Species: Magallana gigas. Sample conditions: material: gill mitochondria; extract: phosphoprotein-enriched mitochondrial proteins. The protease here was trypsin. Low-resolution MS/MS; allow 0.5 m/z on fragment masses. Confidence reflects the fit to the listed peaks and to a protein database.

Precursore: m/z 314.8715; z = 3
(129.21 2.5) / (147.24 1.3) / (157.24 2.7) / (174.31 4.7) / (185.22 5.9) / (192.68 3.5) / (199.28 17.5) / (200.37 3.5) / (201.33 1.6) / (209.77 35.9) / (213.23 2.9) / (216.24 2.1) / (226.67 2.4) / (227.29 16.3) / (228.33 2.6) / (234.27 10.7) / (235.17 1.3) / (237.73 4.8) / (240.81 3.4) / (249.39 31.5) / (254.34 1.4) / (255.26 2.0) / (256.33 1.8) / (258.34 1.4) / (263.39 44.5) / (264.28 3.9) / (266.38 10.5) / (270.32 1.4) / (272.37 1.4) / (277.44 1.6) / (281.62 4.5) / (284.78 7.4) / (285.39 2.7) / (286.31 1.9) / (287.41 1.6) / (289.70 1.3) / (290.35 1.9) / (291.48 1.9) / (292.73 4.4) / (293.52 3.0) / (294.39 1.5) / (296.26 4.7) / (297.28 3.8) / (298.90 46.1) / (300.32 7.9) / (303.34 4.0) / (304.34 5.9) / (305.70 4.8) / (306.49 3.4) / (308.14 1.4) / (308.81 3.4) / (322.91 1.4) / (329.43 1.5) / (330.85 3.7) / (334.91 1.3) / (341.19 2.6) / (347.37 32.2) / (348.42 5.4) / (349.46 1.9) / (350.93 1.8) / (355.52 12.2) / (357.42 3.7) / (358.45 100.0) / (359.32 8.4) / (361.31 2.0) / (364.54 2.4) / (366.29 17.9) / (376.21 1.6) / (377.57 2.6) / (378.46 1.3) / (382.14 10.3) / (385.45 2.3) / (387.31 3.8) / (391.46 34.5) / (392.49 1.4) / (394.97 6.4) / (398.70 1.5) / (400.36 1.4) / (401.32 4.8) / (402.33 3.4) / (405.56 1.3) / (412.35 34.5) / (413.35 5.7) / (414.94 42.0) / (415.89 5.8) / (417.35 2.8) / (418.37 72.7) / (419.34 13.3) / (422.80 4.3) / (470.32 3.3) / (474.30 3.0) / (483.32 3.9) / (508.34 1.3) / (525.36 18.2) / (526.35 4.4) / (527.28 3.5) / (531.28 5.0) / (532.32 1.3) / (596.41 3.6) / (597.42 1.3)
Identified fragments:
- 199.28: b2-NH3
- 209.77: y4^2
- 234.27: y2
- 263.39: b5^2
- 266.38: y5^2
- 298.90: b6^2
- 347.37: y3
- 355.52: b7^2 or y7-H2O^2
- 412.35: b4
- 413.35: b4 isotope
- 418.37: y4
- 419.34: y4 isotope
- 525.36: b5
- 526.35: b5 isotope
- 596.41: b6
- 597.42: b6 isotope
Interpretation: SKPVIALSK
Chance of being right: 0.99
Molecular formula: C43H79N11O12; Theoretical neutral mass: 941.5910 Da; Share of listed intensity explained: 43%; Observed mass: 941.593 Da; Stretches of unproven order: S1-V4, S8-K9